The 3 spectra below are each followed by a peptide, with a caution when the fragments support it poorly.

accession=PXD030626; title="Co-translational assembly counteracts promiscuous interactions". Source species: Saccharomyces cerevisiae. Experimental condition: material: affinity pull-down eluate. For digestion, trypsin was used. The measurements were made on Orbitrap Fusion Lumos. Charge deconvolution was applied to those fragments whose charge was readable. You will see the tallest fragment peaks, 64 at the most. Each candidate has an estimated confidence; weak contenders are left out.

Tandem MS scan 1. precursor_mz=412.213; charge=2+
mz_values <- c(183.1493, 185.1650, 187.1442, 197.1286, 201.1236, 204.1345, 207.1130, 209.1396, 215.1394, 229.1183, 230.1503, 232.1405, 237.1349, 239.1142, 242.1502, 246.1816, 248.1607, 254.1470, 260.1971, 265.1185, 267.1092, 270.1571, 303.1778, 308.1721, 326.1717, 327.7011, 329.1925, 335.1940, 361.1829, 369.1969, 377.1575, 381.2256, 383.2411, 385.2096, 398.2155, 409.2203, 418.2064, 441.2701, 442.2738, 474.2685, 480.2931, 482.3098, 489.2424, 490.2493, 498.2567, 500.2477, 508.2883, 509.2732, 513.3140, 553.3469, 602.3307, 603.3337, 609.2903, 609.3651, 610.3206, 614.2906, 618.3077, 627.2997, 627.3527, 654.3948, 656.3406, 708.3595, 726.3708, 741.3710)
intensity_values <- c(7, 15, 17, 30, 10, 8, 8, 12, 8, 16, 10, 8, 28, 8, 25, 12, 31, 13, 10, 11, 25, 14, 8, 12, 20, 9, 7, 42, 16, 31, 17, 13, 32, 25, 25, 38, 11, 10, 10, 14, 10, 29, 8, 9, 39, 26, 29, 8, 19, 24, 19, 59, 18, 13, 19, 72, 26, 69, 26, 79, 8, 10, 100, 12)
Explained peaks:
- y2, 248.1607
- y3, 335.1940
- y4, 498.2567
- y5, 627.2997
- y6, 726.3708
- b2, 197.1286
- b3, 326.1717
- y2-H2O, 230.1503
- y5-H2O, 609.2903
- y6-H2O, 708.3595
Top hit: PVEYSTK (99%)
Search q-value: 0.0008; Observed mass: 822.411 Da

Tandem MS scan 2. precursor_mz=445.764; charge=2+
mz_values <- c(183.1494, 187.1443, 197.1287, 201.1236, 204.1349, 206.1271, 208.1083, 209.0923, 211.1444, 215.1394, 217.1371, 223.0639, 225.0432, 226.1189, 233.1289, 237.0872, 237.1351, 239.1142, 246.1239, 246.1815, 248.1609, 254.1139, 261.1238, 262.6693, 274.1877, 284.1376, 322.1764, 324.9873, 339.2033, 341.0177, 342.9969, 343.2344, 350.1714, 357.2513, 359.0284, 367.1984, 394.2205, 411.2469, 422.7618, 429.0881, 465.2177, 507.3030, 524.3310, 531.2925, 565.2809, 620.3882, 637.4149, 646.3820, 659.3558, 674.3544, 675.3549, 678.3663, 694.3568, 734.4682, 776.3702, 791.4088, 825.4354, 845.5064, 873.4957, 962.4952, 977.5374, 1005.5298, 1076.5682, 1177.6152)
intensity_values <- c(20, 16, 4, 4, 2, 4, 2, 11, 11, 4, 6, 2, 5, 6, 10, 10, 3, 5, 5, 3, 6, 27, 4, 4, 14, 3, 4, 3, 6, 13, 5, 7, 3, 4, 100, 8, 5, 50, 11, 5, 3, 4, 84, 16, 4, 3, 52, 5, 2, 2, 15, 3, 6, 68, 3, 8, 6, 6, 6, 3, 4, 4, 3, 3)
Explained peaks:
- y2, 274.1877
- y3, 411.2469
- y4, 524.3310
- y4²⁺, 262.6693
- y5, 637.4149
- y6, 734.4682
- b2, 254.1139
- b3, 367.1984
- y3-NH3, 394.2205
- y4-NH3, 507.3030
- y5-NH3, 620.3882
- b2-NH3, 237.0872
- b3-NH3, 350.1714
- a2, 226.1189
- a3, 339.2033
- internal PL-CO, 183.1494
- internal PL, 211.1444
- internal HV, 237.1351
Top hit: [Formyl]-QPLLHVR (75%)
Observed mass: 889.513 Da

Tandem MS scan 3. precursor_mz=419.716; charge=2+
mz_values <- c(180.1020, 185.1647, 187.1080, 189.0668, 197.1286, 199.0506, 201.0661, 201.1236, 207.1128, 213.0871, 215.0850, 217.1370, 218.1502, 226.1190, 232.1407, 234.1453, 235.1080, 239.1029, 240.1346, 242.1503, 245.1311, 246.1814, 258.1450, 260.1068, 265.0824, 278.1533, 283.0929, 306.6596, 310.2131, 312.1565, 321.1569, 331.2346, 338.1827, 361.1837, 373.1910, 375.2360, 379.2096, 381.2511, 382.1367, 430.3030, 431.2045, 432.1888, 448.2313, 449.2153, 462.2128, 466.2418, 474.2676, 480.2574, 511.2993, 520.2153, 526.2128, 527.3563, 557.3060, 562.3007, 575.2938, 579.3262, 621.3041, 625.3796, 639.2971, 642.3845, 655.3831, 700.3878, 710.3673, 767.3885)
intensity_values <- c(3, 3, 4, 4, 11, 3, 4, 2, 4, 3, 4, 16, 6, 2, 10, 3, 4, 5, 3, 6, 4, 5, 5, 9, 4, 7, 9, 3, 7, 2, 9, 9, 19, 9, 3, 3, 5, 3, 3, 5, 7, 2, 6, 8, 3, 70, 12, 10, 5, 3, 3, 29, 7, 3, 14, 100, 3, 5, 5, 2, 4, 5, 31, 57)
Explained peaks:
- y2, 338.1827
- y3, 466.2418
- y4, 579.3262
- y5, 710.3673
- y6, 767.3885
- b3, 260.1068
- b4, 373.1910
- y2-NH3, 321.1569
- y3-H2O, 448.2313
- y3-NH3, 449.2153
- y4-NH3, 562.3007
- internal GM, 189.0668
- internal MI-CO, 217.1370
- internal IQ, 242.1503
- internal MI, 245.1311
Top hit: AGMIQYR (99%)
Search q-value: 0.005; Observed mass: 837.417 Da